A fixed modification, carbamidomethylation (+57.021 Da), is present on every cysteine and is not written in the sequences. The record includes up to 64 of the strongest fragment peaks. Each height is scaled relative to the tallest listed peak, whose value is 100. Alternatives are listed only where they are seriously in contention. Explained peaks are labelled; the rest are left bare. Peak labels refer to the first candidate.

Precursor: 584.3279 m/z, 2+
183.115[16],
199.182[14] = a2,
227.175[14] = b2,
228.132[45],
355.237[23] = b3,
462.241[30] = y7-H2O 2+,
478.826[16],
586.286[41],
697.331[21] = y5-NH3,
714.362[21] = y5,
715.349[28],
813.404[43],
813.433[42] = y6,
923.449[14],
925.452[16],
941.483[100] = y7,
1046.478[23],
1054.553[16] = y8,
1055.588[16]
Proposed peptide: LLQVQTYFR (99%)
PTMs: none
Formula: C55H86N14O14
Monoisotopic mass: 1166.6448 Da
Error: -3.0 ppm
Taxon: Fasciola hepatica
Observed mass: 1166.641 Da
Order not fixed by the main ion series: Q5-R9

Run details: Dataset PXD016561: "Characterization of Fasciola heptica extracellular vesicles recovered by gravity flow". The origin of the sample is Fasciola hepatica. Conditions of this sample: material: extracellular vesicles from excretory-secretory products; time: adult stage, 5 h culture; extract: gravity flow dialysis isolation. Enzymatic digestion was performed using trypsin.